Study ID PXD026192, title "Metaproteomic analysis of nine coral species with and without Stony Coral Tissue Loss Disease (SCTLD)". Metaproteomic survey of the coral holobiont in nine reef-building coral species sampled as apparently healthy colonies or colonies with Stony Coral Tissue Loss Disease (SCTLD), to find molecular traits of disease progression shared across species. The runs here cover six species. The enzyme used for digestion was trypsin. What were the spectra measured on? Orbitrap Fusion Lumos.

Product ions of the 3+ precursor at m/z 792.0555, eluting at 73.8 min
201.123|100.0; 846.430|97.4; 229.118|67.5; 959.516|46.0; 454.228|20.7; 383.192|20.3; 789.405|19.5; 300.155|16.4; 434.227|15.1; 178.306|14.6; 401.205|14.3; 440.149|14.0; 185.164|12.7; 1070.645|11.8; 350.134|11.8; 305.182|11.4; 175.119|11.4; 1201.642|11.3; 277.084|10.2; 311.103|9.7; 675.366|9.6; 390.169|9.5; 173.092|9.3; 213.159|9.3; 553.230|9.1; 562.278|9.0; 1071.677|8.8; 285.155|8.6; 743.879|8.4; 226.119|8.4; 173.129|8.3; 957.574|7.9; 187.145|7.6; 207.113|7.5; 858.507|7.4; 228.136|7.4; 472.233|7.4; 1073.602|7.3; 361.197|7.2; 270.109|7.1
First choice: DLATAYDIYM(ox)ELIGNLQEGTK [0.99]
Modifications: oxidation on M10; Theoretical neutral mass: 2373.1410 Da; Precursor error: +1.5 ppm; Explained intensity: 78%; Cleavages seen: 11 of 20; Measured neutral mass: 2373.145 Da; Residues whose order the peaks leave open: D1-L2, A5-M10, E11-L12, G19-K21
What each peak is:
m/z 173.092: internal AT
m/z 201.123: a2
m/z 228.136: internal NL
m/z 229.118: b2
m/z 277.084: internal M(ox)E
m/z 285.155: internal IGN
m/z 300.155: b3
m/z 305.182: y3
m/z 311.103: internal YM(ox)
m/z 350.134: internal AYD
m/z 383.192: b4-H2O
m/z 390.169: internal M(ox)EL
m/z 401.205: b4
m/z 434.227: y4
m/z 440.149: internal YM(ox)E
m/z 454.228: b5-H2O
m/z 553.230: internal IYM(ox)E
m/z 562.278: y5
m/z 675.366: y6
m/z 789.405: y7
m/z 846.430: y8
m/z 959.516: y9
m/z 1201.642: y11